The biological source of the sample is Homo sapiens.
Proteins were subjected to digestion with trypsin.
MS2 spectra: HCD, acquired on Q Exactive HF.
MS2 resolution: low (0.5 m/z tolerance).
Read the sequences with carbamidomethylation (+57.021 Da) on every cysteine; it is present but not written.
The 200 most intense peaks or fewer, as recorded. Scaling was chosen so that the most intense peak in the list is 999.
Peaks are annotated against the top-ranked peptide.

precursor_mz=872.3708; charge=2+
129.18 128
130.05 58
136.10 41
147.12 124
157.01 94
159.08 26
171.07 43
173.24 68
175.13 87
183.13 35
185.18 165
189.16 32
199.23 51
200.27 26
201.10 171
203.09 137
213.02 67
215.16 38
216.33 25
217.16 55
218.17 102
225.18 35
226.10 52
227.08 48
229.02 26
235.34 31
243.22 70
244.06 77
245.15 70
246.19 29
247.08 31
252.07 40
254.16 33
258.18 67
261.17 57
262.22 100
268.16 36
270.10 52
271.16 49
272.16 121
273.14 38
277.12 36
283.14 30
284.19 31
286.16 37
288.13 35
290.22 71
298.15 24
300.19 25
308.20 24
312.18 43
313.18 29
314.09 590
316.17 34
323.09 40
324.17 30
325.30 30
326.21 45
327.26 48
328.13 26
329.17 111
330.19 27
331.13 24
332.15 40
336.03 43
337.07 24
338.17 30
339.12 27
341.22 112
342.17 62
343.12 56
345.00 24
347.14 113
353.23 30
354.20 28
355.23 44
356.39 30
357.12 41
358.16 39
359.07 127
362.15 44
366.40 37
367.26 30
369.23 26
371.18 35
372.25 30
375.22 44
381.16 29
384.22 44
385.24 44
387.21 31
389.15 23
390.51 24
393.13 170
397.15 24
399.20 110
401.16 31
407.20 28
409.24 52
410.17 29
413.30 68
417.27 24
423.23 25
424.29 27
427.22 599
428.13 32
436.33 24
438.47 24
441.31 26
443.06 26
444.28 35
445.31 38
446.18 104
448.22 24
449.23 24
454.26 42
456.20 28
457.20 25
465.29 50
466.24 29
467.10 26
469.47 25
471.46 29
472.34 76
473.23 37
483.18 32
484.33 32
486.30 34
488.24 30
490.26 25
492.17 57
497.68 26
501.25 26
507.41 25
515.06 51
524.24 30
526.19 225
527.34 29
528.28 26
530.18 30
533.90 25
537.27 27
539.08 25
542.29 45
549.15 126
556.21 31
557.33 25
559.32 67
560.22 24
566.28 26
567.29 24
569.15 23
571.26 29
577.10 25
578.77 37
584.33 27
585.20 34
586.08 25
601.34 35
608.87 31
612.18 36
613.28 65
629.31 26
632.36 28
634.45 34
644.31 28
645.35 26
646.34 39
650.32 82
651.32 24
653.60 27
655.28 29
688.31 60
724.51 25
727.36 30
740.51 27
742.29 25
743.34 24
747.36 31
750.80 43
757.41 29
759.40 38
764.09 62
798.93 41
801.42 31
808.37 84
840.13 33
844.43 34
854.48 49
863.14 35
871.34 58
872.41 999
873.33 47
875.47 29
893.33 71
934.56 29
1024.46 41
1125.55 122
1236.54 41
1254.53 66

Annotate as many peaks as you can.
- y1, 147.12
- y2, 262.22
- y3, 393.13
- y4, 492.17
- y5, 549.15
- y6, 650.32
- y8, 893.33
- y9, 1024.46
- y10, 1125.55
- y11, 1254.53
- b2, 203.09
- b3, 290.22
- b5, 490.26
- y1-H2O, 129.18
- y3-H2O, 375.22
- y6-H2O, 632.36
- y7-NH3, 747.36
- y11-H2O, 1236.54
- b3-H2O, 272.16
- b4-H2O, 359.07
- b6-H2O, 601.34
- a2, 175.13
- y6+i, 651.32

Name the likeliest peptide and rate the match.
SDSSLETMENTGVMDK (confidence 99%)

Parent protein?
Phosphatidylinositide phosphatase SAC2 (INPP5F, Q9Y2H2), residues 827 to 842.